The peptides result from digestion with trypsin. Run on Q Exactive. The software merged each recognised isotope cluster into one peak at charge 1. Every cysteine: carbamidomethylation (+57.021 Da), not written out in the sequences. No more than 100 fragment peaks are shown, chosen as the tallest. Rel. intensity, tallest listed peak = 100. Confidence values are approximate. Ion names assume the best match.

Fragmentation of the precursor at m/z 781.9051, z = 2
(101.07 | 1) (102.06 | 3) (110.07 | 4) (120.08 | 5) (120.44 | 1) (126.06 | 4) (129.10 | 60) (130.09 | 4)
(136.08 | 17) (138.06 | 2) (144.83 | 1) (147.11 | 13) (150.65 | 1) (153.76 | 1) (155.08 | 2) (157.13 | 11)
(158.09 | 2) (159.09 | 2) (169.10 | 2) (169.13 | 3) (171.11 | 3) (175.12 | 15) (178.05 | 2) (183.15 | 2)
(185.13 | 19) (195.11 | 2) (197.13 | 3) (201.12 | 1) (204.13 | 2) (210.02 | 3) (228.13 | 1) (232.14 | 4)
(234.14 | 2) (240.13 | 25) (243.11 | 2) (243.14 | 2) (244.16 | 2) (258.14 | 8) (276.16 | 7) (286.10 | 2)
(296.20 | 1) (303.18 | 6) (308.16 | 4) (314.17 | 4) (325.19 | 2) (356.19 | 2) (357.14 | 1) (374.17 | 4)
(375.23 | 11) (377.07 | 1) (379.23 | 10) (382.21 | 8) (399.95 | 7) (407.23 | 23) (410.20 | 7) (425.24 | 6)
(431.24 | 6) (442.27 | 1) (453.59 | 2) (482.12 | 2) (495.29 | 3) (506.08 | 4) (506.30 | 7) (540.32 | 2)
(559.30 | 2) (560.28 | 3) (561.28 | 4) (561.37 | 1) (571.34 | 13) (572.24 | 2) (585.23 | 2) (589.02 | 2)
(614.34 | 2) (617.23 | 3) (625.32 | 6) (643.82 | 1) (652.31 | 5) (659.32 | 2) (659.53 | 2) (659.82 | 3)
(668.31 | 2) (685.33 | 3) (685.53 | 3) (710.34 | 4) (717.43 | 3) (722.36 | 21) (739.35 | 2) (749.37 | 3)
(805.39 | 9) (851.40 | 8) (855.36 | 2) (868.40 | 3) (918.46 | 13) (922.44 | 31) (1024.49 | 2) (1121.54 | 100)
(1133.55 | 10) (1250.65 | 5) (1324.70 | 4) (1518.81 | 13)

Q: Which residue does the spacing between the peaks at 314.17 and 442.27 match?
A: Gap 128.10: lysine (K), residue mass 128.09.

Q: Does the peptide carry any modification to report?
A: No modifications to list.

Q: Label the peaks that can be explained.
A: 175.12 -> y1 +R, 739.35 -> y6, 868.40 -> y7 +E, 1024.49 -> y9 +GV, 1121.54 -> y10 +P, 561.28 -> y10^2, 625.32 -> y11^2 +K, 185.13 -> b2 +AL, 314.17 -> b3 +E, 442.27 -> b4 +K, 158.09 -> y1-NH3, 425.24 -> b4-NH3, 157.13 -> a2, 102.06 -> Imm-E, 120.08 -> Imm-F

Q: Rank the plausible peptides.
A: ALEKPGVEFVCGTR (very strong)

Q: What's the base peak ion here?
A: That peak, m/z 1121.54, is y10: the last 10 residues (PGVEFVCGTR), charge 1+.

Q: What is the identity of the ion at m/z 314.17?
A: The peak at m/z 314.17 belongs to b3, i.e. the first 3 residues (ALE), charge 1+.